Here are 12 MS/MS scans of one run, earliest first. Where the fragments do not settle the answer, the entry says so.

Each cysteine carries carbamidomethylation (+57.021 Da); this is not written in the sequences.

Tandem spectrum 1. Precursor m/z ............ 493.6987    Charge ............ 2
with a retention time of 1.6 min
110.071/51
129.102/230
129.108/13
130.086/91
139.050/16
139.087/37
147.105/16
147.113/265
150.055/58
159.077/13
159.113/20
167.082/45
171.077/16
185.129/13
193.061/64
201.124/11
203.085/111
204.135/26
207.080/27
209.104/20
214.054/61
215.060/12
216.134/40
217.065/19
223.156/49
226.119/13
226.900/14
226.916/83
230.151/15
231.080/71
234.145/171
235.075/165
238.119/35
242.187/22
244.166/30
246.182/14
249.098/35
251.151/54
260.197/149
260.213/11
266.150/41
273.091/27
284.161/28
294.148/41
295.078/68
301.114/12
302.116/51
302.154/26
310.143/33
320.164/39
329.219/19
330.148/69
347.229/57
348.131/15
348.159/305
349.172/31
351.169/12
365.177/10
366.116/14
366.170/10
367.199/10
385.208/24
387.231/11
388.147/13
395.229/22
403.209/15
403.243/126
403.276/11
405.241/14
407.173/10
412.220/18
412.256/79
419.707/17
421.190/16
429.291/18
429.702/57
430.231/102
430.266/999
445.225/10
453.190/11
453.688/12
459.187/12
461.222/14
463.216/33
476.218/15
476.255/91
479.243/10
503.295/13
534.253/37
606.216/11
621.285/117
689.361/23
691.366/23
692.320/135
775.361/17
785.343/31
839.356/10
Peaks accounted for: y1 +K 147.113, y2 +S 234.145, y3 +D 349.172, y4 +N 463.216, y5 +A 534.253, y6 +S 621.285, y7 +A 692.320, y8 +M[Oxidation] 839.356, b2 +M[Oxidation]M[Oxidation] 295.078, b3 +A 366.116, y1-H2O 129.102, y1-NH3 130.086, y2-H2O 216.134, y8-CH4SO 775.361, b2-CH4SO 231.080, b3-CH4SO 302.116
Possible sequences:
#1 M[Oxidation]M[Oxidation]ASANDSK, probability 0.99

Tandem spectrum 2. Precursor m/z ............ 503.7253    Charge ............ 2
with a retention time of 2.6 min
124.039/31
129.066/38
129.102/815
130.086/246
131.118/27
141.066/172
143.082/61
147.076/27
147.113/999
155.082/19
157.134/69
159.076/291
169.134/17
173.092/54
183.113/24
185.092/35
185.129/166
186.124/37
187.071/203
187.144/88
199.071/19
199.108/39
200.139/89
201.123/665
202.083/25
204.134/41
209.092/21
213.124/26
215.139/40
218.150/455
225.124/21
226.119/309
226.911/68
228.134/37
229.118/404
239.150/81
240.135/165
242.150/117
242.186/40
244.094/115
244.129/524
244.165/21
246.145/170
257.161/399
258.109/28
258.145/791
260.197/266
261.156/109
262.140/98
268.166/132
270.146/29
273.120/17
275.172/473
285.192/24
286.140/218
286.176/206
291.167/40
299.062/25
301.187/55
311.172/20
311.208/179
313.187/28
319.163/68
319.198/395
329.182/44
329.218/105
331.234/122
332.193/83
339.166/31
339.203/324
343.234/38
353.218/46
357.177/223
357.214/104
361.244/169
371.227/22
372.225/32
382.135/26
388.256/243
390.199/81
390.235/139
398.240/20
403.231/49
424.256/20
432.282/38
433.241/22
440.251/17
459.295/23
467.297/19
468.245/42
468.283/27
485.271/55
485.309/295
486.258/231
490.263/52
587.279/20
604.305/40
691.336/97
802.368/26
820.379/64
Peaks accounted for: y1 +K 147.113, y2 +N 261.156, y3 +A 332.193, y4 +A 403.231, y5 +S 490.263, y6 +N 604.305, y7 +S 691.336, y8 +E 820.379, b2 +GE 187.071, y1-H2O 129.102, y1-NH3 130.086, y2-NH3 244.129, y6-NH3 587.279, y8-H2O 802.368, a2 159.076, internal-NSA 273.120
Possible sequences:
#1 GEESNSAANK, probability 0.98

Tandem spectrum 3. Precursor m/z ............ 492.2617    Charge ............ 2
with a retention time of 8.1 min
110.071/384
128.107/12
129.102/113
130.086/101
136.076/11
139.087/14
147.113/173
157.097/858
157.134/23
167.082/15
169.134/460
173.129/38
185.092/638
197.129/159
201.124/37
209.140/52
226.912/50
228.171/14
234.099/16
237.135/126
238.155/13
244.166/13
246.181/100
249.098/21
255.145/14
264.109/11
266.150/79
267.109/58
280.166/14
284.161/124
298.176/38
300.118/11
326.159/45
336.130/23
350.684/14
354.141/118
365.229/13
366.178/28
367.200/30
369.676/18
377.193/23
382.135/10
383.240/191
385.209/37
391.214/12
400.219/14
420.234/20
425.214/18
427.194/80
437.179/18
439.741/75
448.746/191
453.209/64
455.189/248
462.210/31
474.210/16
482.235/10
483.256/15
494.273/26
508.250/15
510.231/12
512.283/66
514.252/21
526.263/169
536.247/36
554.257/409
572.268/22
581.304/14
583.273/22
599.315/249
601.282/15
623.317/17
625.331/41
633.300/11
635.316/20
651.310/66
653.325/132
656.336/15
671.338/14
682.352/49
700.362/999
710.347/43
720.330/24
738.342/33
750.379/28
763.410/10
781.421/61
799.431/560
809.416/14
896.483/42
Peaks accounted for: y1 +K 147.113, y2 +V 246.181, y3 +H 383.240, y4 +E 512.283, y5 +S 599.315, y6 +T 700.362, y6(2+) 350.684, y7 +V 799.431, y7(2+) 400.219, y8 +P 896.483, y8(2+) 448.746, b2 +SP 185.092, b3 +V 284.161, b4 +T 385.209, b6 +SE 601.282, b7 +H 738.342, b7(2+) 369.676, y1-H2O 129.102, y1-NH3 130.086, y2-H2O 228.171, y3-H2O 365.229, y4-H2O 494.273, y5-H2O 581.304, y6-H2O 682.352, y7-H2O 781.421, y7-H2O(2+) 391.214, y8-H2O(2+) 439.741, b2-H2O 167.082, b3-H2O 266.150, b4-H2O 367.200, b6-H2O 583.273, b7-H2O 720.330, a2 157.097, a7 710.347, p-H2O(2+) 483.256, internal-PV-CO 169.134, internal-VT-CO 173.129, internal-PV 197.129, internal-VT 201.124, internal-HV-CO 209.140, internal-HV 237.135, internal-EH-H2O 249.098, internal-EH 267.109, internal-PVT-H2O 280.166, internal-PVT 298.176, internal-SEH-H2O 336.130, internal-SEH 354.141, internal-EHV 366.178, internal-SEHV 453.209, internal-TSEH 455.189, internal-PVTSE 514.252, internal-PVTSEH 651.310, immonium H 110.071
Possible sequences:
#1 SPVTSEHVK, probability 0.99

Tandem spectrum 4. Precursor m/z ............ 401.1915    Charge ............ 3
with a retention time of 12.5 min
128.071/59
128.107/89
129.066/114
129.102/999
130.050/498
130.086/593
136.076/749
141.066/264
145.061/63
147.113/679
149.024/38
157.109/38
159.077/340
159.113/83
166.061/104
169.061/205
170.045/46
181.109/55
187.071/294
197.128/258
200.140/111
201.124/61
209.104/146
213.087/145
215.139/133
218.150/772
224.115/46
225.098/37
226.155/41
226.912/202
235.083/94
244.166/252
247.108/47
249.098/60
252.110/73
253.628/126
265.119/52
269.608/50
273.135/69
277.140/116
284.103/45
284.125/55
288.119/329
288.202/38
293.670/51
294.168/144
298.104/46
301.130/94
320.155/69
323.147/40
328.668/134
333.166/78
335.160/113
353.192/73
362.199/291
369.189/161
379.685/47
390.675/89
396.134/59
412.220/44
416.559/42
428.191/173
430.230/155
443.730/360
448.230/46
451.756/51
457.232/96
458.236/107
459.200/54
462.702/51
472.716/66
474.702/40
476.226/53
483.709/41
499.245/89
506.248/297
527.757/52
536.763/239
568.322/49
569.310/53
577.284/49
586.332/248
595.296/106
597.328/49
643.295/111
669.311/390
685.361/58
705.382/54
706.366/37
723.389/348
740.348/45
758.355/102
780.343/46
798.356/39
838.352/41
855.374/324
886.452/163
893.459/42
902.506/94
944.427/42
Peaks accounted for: -
Possible sequences: unidentified

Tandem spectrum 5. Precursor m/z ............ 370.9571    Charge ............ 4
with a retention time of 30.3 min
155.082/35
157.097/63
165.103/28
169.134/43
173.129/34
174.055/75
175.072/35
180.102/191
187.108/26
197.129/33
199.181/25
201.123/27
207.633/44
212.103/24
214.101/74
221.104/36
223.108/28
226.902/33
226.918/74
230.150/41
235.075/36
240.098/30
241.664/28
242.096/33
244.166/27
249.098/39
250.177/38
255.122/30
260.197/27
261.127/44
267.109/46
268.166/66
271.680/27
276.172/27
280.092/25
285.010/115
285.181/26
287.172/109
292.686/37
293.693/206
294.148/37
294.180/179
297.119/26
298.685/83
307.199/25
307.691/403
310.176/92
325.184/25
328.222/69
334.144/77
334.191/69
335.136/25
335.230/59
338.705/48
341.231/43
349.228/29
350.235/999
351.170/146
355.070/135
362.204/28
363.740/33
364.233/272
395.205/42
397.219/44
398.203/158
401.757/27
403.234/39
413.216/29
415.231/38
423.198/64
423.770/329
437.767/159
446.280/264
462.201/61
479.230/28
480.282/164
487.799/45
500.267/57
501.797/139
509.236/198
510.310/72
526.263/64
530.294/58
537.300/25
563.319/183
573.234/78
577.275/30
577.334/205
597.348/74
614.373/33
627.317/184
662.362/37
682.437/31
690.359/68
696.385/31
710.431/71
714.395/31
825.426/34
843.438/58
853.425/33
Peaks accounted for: y2 +M[Oxidation]K 294.148, y3 +G 351.170, y4 +Q 479.230, b3(2+) +TRR 207.633, b5 +LS 614.373, b5(2+) 307.691, b6(2+) +L 364.233, b7(2+) +F 437.767, b8(2+) +Q 501.797, y2-CH4SO 230.150, y3-CH4SO 287.172, y3-NH3 334.144, y4-CH4SO 415.231, y4-NH3 462.201, y6-CH4SO 690.359, b4-NH3 510.310, b5-NH3 597.348, b5-H2O(2+) 298.685, b6-NH3 710.431
Possible sequences:
#1 TRRLSLFQQGM[Oxidation]K, probability 0.99

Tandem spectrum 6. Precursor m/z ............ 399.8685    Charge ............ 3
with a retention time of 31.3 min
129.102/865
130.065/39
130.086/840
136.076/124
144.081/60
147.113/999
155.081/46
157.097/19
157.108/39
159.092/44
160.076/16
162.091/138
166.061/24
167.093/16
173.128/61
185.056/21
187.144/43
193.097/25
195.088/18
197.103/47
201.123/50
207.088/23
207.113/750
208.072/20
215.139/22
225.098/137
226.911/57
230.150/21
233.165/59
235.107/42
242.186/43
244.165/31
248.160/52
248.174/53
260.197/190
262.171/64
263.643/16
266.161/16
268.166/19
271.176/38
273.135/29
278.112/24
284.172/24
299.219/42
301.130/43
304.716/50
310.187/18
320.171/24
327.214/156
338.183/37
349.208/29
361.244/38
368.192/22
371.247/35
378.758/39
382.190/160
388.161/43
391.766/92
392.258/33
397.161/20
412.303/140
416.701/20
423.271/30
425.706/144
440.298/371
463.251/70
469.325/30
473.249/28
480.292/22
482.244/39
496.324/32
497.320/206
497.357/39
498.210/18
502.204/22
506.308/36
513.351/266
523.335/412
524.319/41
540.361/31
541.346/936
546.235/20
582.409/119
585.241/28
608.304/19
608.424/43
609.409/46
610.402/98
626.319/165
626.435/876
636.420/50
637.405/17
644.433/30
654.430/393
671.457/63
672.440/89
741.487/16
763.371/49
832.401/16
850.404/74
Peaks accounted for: y1 +K 147.113, y2 +T 248.160, y3 +T 349.208, y4 +N 463.251, y5 +Y 626.319, y6 +H 763.371, y6(2+) 382.190, y7 +S 850.404, y7(2+) 425.706, y8(2+) +L 482.244, b2 +SF 235.107, y1-H2O 129.102, y1-NH3 130.086, y2-H2O 230.150, y5-H2O 608.304, y7-H2O 832.401, y7-H2O(2+) 416.701, a2 207.113, internal-LSH-H2O 320.171, internal-LSH 338.183, internal-SHY 388.161, internal-SHYN 502.204, immonium Y 136.076
Possible sequences:
#1 SFLSHYNTTK, probability 0.99

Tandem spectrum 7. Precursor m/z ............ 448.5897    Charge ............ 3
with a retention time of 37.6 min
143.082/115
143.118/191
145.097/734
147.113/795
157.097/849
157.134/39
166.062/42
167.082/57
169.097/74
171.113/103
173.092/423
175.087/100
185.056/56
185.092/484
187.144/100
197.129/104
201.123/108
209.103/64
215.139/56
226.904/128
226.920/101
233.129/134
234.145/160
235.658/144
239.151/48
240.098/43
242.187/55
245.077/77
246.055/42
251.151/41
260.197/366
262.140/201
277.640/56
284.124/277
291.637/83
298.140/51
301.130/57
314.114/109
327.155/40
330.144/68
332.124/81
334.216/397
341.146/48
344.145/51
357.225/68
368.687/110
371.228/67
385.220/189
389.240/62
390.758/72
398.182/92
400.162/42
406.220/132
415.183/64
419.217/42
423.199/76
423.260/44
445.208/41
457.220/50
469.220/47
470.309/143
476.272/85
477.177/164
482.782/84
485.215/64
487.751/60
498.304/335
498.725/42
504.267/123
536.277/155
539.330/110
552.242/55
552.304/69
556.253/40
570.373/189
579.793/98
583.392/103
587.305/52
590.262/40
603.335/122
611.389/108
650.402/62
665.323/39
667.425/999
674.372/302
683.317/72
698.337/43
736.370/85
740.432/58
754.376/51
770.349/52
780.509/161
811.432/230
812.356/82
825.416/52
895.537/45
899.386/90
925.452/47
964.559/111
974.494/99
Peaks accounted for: -
Possible sequences: unassigned

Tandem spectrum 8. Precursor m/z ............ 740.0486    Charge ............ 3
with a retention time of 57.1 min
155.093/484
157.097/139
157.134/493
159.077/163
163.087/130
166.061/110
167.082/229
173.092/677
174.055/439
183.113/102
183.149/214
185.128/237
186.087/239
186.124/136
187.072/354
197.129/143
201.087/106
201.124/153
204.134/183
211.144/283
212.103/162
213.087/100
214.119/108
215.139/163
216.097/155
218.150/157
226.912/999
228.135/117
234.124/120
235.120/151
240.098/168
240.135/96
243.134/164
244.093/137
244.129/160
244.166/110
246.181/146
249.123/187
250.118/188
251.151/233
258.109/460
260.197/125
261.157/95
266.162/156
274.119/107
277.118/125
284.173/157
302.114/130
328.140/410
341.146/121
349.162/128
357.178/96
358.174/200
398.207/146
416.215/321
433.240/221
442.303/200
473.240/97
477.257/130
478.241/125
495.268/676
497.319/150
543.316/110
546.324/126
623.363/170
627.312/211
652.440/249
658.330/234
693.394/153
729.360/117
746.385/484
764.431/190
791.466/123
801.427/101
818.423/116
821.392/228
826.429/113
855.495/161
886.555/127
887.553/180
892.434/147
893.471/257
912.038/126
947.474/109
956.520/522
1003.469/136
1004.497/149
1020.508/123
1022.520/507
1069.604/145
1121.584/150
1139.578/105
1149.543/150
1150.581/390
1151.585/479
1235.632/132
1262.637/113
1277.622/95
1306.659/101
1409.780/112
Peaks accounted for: y2 +HK 284.173, y4 +PN 495.268, y5 +Y 658.330, y6 +Y 821.392, y7 +A 892.434, y8 +Q 1020.508, y9 +E 1149.543, y10 +I 1262.637, b7 746.385, b9 +PL 956.520, b10 +I 1069.604, y2-H2O 266.162, y4-H2O 477.257, y4-NH3 478.241, y8-NH3 1003.469, b2-NH3 211.144, b7-NH3 729.360
Possible sequences:
#1 KVGAENFPLIEQAYYPNHK, probability 0.99

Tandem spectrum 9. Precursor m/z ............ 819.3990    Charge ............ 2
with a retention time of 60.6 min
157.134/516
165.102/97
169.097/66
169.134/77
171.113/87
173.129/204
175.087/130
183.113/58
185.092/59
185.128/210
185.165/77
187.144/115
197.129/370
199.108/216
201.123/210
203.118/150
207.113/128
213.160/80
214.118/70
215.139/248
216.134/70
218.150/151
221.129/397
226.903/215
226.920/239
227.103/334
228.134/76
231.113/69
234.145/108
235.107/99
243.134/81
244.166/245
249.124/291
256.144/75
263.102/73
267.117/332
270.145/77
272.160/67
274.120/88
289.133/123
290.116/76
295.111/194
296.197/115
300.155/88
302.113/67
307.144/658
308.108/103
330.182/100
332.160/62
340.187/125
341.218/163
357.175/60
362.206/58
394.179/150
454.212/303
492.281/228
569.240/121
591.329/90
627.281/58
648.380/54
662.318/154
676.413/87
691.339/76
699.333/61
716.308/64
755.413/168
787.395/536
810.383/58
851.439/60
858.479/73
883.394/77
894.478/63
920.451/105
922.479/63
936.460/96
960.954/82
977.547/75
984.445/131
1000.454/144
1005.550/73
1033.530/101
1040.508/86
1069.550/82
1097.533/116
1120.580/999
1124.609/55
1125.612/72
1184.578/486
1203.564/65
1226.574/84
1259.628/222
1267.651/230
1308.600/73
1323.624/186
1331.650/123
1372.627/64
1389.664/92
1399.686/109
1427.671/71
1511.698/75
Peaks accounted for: y2 +CK 307.144, y3 +F 454.212, y4 +D 569.240, y5 +F 716.308, y6(2+) +A 394.179, y9 +RLM[Oxidation] 1203.564, b2 +AI 185.128, b3 +S 272.160, b5 +YR 591.329, b7 +LM[Oxidation] 851.439, b8 +A 922.479, b9 +F 1069.550, b10 +D 1184.578, b11 +F 1331.650, y2-H2O 289.133, y2-NH3 290.116, y11-CH4SO 1389.664, b8-CH4SO 858.479, b9-CH4SO 1005.550, b10-CH4SO 1120.580, b11-CH4SO 1267.651, b12-CH4SO 1427.671, a2 157.134, a3 244.166, p-CH4SO(2+) 787.395, p-H2O(2+) 810.383
Possible sequences:
#1 AISYRLM[Oxidation]AFDFCK, probability 0.99

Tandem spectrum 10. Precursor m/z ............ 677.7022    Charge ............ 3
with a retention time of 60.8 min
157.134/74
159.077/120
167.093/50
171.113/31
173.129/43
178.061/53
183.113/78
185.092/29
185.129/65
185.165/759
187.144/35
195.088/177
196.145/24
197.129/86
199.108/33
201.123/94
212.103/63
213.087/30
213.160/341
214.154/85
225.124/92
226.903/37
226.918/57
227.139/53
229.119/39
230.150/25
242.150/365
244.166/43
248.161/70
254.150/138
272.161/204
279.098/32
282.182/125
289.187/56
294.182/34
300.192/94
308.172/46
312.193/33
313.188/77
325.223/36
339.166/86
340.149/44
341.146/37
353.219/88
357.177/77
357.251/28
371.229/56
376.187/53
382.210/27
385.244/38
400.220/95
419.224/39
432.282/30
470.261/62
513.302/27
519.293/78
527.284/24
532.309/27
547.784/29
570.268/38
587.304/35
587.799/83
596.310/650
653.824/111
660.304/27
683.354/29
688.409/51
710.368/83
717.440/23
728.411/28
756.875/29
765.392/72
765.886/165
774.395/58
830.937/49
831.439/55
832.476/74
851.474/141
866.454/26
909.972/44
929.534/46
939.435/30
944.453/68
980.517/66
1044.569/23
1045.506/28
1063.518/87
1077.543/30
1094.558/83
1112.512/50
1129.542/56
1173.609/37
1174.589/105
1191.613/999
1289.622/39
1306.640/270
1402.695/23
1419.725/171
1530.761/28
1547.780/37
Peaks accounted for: y2 +TK 248.161, y4 +GN 419.224, y5 +L 532.309, y6 +R 688.409, y7 +Y 851.474, y8 +E 980.517, y9 +N 1094.558, y9(2+) 547.784, y10 +P 1191.613, y10(2+) 596.310, y11 +D 1306.640, y11(2+) 653.824, y12 +L 1419.725, y12(2+) 710.368, y13 +Q 1547.780, y13(2+) 774.395, y14(2+) +L 830.937, y15(2+) +A 866.454, y16(2+) +S 909.972, b2 +VL 213.160, b3 +S 300.192, b4 +A 371.229, y2-H2O 230.150, y9-NH3 1077.543, y10-H2O 1173.609, y10-NH3 1174.589, y10-H2O(2+) 587.304, y10-NH3(2+) 587.799, y11-NH3 1289.622, y12-NH3 1402.695, y13-NH3 1530.761, y13-H2O(2+) 765.392, y13-NH3(2+) 765.886, b3-H2O 282.182, b4-H2O 353.219, a2 185.165, internal-AL-CO 157.134, internal-SA 159.077, internal-LG 171.113, internal-LS-CO 173.129, internal-LS-H2O 183.113, internal-DP-CO 185.092, internal-AL 185.129, internal-LS 201.123, internal-PN 212.103, internal-DP 213.087, internal-LQ-CO 214.154, internal-LD 229.119, internal-LQ 242.150, internal-LSA-H2O 254.150, internal-LSA 272.161, internal-ALQ 313.188, internal-PNE 341.146, internal-QLD 357.177, internal-LSAL 385.244, internal-SALQ 400.220, internal-LQLD 470.261, y14(2+) M+1 831.439
Possible sequences:
#1 VLSALQLDPNEYRLGNTK, probability 0.99

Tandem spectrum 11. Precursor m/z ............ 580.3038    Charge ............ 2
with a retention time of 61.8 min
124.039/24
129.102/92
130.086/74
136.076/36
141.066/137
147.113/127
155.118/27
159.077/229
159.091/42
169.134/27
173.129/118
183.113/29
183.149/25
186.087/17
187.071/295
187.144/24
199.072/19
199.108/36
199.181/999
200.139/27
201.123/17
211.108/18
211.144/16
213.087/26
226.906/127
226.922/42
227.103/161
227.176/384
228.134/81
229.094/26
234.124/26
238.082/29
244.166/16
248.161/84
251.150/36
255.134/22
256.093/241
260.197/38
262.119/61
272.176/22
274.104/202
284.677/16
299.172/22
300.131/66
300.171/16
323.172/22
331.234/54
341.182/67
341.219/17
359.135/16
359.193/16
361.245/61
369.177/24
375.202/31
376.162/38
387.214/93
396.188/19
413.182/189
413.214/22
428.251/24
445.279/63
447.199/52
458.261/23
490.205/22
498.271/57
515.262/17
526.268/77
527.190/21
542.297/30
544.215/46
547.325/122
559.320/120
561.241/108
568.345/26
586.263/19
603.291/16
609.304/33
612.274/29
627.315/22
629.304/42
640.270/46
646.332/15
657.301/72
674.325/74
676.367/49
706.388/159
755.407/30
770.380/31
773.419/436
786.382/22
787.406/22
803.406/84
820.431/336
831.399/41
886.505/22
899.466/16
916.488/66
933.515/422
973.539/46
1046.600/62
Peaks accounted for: y1 +K 147.113, y2 +T 248.161, y3 +L 361.245, y4 +W 547.325, y5 +E 676.367, y6 +P 773.419, y6(2+) 387.214, y7 +L 886.505, y8 +S 973.539, b2 +GE 187.071, b3 +S 274.104, y1-H2O 129.102, y1-NH3 130.086, y6-H2O 755.407, b3-H2O 256.093, b4-H2O 369.177, a2 159.077, internal-PEW 413.182, internal-LPEW 526.268, internal-PEWLT 627.315, immonium W 159.091
Possible sequences:
#1 GESLPEWLTK, probability 0.99

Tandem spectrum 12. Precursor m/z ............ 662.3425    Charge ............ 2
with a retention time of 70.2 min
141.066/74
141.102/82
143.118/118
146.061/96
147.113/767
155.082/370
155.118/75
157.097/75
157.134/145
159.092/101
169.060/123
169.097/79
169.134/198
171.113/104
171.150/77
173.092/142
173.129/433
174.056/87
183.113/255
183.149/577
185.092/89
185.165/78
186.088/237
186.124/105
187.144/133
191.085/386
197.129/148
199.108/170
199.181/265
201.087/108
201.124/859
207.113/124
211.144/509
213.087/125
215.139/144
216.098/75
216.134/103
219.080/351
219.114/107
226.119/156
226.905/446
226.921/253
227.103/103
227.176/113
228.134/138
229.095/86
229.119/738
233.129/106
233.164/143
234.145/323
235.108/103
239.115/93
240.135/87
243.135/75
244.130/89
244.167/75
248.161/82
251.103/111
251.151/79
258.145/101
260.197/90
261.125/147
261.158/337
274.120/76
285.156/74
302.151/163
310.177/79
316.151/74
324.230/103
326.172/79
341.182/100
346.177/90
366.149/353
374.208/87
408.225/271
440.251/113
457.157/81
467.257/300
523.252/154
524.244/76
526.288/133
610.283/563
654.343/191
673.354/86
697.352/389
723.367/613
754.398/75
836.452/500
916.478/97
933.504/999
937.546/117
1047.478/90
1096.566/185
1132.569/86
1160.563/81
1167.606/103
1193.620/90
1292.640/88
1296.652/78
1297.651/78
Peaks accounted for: -
Possible sequences: no peptide assigned

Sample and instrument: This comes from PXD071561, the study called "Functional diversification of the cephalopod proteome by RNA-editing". The sample comes from Doryteuthis pealeii. The study examines how extensive ADAR-mediated RNA editing in the squid Doryteuthis pealeii diversifies its proteome. Recoded peptides were measured by quantitative proteomics, together with acetylation, ADP-ribosylation and ubiquitin enrichments and matching abundance runs, to assess effects on protein stability, localization, modifications and activity. Cleaved with trypsin. Tandem mass spectra were obtained on Orbitrap Exploris 480 by means of HCD fragmentation.